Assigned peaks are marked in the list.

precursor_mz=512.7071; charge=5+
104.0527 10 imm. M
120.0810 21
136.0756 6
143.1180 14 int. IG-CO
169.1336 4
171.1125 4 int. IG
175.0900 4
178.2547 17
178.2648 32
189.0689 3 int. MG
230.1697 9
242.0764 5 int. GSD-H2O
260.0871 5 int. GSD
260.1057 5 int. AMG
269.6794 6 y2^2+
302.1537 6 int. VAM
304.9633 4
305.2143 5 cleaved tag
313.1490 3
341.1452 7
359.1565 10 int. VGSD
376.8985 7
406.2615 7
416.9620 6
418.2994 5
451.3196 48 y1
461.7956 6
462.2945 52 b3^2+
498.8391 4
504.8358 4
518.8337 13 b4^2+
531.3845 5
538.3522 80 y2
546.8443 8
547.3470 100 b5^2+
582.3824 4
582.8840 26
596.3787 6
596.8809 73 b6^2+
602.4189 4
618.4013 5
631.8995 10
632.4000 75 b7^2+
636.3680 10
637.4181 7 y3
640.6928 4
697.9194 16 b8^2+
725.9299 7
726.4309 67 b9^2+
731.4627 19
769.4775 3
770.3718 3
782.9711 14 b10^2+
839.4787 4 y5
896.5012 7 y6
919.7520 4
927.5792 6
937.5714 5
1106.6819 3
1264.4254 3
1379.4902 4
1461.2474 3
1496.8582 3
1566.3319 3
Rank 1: [+304.2071]-K[+304.2071]ADIGVAMGIVGSDVSK[+304.2071] (firm, 99%)
Modifications: a TMTpro tag on the N-terminus, a TMTpro tag on K1 and a TMTpro tag on K17; Chemical formula: C94[13C]21H198N22[15N]6O33S; Calculated mass: 2558.4923 Da; Share of listed intensity explained: 68%; Bonds covered: 13 of 16; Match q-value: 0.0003; Source protein: Sodium/potassium-transporting ATPase subunit alpha-1 (Atp1a1, Q8VDN2); Protein's organism: Mus musculus

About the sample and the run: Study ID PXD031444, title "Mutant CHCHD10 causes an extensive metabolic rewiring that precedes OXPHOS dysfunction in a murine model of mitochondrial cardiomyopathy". Origin (species): Mus musculus. The sample: material: heart. Cleavage enzyme: trypsin. For these measurements the instrument was Orbitrap Fusion Lumos and fragmentation was done by HCD.